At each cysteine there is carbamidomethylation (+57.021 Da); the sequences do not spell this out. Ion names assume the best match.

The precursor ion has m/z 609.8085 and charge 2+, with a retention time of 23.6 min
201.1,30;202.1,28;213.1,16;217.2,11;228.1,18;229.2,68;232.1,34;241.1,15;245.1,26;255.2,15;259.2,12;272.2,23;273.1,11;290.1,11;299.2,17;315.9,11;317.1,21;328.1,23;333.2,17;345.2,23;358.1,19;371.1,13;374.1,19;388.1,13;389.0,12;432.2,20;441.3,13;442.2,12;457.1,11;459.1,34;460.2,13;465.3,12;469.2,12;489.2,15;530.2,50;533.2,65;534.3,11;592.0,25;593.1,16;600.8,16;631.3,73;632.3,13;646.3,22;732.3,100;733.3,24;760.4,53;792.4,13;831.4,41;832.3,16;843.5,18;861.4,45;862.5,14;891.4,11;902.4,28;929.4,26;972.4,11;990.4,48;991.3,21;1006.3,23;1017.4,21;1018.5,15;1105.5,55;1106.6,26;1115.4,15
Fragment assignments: 232.1 y2; 333.2 y3; 432.2 y4; 533.2 y5; 646.3 y6; 760.4 y7; 831.4 y8; 902.4 y9; 1017.4 y10; 317.1 b3; 388.1 b4; 459.1 b5; 371.1 b4-NH3; 600.8 p-H2O++; 460.2 b5 isotope; 534.3 y5 isotope; 832.3 y8 isotope; 1018.5 y10 isotope
Match: NSDAANITVTGR
Match probability: 0.99
Not ruled out: none close
Mods: none
Chemical formula: C48H83N17O20
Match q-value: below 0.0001
Taxon: Bacillus subtilis

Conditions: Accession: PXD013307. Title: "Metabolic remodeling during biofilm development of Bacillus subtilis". Sample: Bacillus subtilis subsp. subtilis NCIB 3610 = ATCC 6051 = DSM 10. The sample: strain: NCIB 3610; material: pellicle biofilm cells; time: 32 h. The digestion used trypsin. Fragmented by HCD. MS2 resolution: low (0.5 m/z tolerance).